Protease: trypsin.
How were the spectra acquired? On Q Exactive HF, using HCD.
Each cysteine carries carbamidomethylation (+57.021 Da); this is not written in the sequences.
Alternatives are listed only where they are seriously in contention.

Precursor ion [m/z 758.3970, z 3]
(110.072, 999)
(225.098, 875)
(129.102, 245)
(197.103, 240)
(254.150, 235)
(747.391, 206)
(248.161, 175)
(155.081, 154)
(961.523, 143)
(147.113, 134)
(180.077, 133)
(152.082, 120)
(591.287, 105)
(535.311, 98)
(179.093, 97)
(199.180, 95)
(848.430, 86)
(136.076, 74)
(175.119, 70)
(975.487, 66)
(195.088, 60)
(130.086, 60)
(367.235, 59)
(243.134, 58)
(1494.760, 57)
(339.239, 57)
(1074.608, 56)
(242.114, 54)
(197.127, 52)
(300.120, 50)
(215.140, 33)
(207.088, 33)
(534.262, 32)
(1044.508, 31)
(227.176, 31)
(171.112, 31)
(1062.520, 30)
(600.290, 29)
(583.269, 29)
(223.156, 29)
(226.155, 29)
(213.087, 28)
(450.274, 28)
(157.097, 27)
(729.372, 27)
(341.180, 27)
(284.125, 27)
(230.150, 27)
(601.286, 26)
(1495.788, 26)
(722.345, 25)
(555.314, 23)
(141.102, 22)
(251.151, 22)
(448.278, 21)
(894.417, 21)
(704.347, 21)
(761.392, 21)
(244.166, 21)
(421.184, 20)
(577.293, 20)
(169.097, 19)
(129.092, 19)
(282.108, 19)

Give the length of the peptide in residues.
Residue count: 22.

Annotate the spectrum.
y1 at 147.113 | y2 at 248.161 | y4 at 448.278 | y5 at 535.311 | y7 at 747.391 | y8 at 848.430 | y9 at 961.523 | y10 at 1074.608 | b2 at 225.098 | b11 at 1062.520 | b12^2 at 600.290 | y1-H2O at 129.102 | y1-NH3 at 130.086 | y2-H2O at 230.150 | y7-H2O at 729.372 | b2-H2O at 207.088 | b8-H2O at 761.392 | b11-H2O at 1044.508 | b12-H2O^2 at 591.287 | a2 at 197.103 | internal PG at 155.081 | internal GV at 157.097 | internal IT-H2O at 197.127 | internal IL-CO at 199.180 | internal PD at 213.087 | internal IT at 215.140 | internal HI-CO at 223.156 | internal IL at 227.176 | internal SPG at 242.114 | internal HI at 251.151 | internal PGV at 254.150 | internal PDS-H2O at 282.108 | internal PGE at 284.125 | internal PDS at 300.120 | internal SPGV at 341.180 | internal PGVI at 367.235 | internal PGEH at 421.184 | internal PGVITS at 555.314 | internal PDSSLT at 601.286 | imm. H at 110.072

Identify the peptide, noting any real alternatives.
HSPGVITSPGEHILTPDSSLTK (0.99)

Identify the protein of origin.
Microtubule associated protein 1A (MAP1A, A0ABI7Z5R3), residues 1541 to 1562.

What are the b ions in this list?
b2, b11 and b12.

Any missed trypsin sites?
The peptide contains none.

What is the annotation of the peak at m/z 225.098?
At m/z 225.098 the ion is b2, which denotes the first 2 residues (HS), charge 1+.